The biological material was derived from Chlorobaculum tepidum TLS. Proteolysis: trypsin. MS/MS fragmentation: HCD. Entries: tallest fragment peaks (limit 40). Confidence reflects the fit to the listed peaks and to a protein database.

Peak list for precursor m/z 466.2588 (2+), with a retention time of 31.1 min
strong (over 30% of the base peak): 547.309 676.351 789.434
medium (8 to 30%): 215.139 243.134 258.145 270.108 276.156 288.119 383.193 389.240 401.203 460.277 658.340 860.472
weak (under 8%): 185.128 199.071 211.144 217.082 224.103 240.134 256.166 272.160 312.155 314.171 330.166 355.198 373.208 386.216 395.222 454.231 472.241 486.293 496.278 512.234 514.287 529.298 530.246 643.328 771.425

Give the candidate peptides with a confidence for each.
1) AAIESALEK, probability 99%

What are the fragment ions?
185.128 = internal-AI; 199.071 = internal-ES-18; 215.139 = internal-IE-28; 217.082 = internal-ES; 243.134 = internal-IE; 256.166 = b_3; 258.145 = y_2-18; 270.108 = internal-ESA-18; 272.160 = internal-SAL; 276.156 = y_2; 288.119 = internal-ESA; 314.171 = internal-AIE; 330.166 = y_6-17(2+); 386.216 = y_7-18(2+); 389.240 = y_3; 395.222 = y_7(2+); 401.203 = internal-AIES; 454.231 = b_5-18; 460.277 = y_4; 472.241 = b_5; 529.298 = y_5-18; 547.309 = y_5; 658.340 = y_6-18; 676.351 = y_6; 771.425 = y_7-18; 789.434 = y_7; 860.472 = y_8